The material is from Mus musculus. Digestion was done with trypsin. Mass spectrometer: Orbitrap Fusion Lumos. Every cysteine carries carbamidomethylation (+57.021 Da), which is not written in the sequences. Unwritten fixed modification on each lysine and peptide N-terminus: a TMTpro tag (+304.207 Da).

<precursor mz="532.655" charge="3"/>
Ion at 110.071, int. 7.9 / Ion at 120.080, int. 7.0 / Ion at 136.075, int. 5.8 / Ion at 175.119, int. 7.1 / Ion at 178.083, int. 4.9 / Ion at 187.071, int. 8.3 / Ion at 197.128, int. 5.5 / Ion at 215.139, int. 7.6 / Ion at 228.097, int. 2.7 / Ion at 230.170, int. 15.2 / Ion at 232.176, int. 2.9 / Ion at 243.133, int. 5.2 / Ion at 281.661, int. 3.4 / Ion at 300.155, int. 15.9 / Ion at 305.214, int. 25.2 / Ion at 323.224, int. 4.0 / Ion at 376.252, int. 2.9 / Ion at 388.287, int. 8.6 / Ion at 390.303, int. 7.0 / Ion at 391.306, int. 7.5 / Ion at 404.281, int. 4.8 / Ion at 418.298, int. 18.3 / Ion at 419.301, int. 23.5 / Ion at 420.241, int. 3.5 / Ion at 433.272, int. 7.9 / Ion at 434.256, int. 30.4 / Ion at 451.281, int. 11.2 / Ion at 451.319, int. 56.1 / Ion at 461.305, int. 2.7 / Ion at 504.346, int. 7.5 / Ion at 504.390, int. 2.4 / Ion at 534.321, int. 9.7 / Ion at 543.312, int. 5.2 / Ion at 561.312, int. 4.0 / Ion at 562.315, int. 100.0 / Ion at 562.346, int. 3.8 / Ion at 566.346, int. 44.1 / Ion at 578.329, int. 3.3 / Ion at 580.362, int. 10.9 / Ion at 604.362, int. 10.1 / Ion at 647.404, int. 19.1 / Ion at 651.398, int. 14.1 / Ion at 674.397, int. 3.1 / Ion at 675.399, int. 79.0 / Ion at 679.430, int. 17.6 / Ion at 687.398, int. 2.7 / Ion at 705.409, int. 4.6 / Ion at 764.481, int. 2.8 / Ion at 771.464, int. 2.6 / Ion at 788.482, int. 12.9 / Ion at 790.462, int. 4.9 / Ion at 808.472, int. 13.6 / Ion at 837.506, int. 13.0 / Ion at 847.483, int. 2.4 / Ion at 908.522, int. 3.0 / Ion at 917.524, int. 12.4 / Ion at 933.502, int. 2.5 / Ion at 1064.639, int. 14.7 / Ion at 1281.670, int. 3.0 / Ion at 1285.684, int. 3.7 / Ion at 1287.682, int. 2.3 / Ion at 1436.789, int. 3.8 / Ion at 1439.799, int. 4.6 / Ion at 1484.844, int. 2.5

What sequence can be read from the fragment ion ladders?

The 3+ precursor at m/z 532.655 corresponds to a neutral mass of 1594.943 Da.

y series | from C-terminus | start H2O + H+ (19.018):
y1 451.319: +432.301 = K(+304.21)
y2 566.346: +115.027 = D
y3 679.430: +113.084 = L/I
y4 808.472: +129.042 = E
From the last y ion up to MH+: 787.48 = a stretch of undetermined residues

Starting from a proton (1.007), the b series reads from the N-terminus:
b1 434.256: +433.249 = E with the terminal +304.21
b2 562.315: +128.059 = Q
b3 675.399: +113.084 = L/I
b4 788.482: +113.083 = L/I
b5 917.524: +129.042 = E
MH+ less water exceeds the last b ion by 660.42, corresponding to a stretch of undetermined residues

The assignment is EQIIELDK, and calculation gives its mass as 1594.943 Da. The steps do not tell L from I, so the letters chosen there are not shown by the ladders.

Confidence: confident, 99%
Fragment assignments:
215.139,int. IE-CO
243.133,int. IE
305.214,cleaved tag
434.256,b1
451.319,y1
534.321,a2
562.315,b2
566.346,y2
647.404,a3
675.399,b3
679.430,y3
788.482,b4
790.462,y4-H2O
808.472,y4
917.524,b5